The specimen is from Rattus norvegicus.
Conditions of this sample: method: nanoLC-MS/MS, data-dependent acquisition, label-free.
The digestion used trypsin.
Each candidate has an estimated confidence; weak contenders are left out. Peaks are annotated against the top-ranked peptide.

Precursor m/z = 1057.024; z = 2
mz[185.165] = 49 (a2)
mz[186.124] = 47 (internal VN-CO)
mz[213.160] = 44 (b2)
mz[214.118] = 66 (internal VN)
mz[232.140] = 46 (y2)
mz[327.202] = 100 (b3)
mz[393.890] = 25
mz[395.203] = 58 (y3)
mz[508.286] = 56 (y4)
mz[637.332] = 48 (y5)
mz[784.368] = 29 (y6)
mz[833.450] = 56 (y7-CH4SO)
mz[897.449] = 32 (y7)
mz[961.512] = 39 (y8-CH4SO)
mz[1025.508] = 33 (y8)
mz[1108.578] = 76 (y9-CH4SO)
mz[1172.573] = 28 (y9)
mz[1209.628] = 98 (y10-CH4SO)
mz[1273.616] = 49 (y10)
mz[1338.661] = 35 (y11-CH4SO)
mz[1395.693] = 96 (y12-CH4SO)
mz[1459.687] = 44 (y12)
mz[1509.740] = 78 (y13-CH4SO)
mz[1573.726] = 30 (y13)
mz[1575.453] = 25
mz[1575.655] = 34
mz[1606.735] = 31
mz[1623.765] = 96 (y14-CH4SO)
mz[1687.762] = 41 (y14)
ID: LVNVNNGETFQLM(+15.99)ELYGR (99%)
Elemental formula: C92H145N25O30S
Backbone bonds with an ion: 14 of 17
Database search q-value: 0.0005
Protein's organism: Rattus norvegicus
Specificity: one end was not made by the enzyme
Order taken from the database: L1-V2, G7-E8, G17-R18